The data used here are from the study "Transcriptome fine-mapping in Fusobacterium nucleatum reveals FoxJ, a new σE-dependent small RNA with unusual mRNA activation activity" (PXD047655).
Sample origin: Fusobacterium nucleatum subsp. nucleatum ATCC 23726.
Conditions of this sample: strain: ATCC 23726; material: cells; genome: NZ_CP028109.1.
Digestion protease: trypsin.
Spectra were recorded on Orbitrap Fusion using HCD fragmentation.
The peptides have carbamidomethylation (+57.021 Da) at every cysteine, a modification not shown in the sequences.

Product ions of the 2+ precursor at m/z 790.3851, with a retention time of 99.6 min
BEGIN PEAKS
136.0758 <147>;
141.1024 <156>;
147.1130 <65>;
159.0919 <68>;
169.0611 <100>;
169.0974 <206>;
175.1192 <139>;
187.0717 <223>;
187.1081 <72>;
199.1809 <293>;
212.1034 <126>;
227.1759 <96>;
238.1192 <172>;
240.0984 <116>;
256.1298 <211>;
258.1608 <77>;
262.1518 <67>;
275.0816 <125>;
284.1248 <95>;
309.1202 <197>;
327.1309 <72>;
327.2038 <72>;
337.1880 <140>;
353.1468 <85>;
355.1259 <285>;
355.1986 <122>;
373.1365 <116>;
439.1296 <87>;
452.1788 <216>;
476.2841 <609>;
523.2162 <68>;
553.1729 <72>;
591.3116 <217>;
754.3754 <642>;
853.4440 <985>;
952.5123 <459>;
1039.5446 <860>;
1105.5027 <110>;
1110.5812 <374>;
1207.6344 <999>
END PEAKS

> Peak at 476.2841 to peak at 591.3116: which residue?
Observed 115.0275, residue mass 115.0269, matched to aspartate (D).

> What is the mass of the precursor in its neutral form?
A neutral mass of 1578.756 Da follows from (m/z − 1.00728) × 2.

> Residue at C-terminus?
Arginine (R)

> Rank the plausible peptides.
EGADPASVVYDTLSR
Match probability: 99%

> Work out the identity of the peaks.
| m/z | ion |
|---|---|
| 136.0758 | imm(Y) |
| 141.1024 | int. PA-CO |
| 169.0611 | b2-H2O |
| 169.0974 | int. PA |
| 175.1192 | y1 |
| 187.0717 | b2 |
| 187.1081 | int. SV |
| 238.1192 | int. PAS-H2O |
| 240.0984 | b3-H2O |
| 256.1298 | int. PAS |
| 262.1518 | y2 |
| 284.1248 | int. ADP |
| 355.1259 | b4-H2O |
| 355.1986 | int. PASV |
| 373.1365 | b4 |
| 452.1788 | b5-H2O |
| 476.2841 | y4 |
| 523.2162 | b6-H2O |
| 591.3116 | y5 |
| 754.3754 | y6 |
| 853.4440 | y7 |
| 952.5123 | y8 |
| 1039.5446 | y9 |
| 1110.5812 | y10 |
| 1207.6344 | y11 |

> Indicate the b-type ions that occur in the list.
b2 and b4.

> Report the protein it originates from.
Signal recognition particle receptor FtsY (ftsY, D5RCM6), residues 195 to 209.

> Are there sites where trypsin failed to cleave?
No, none.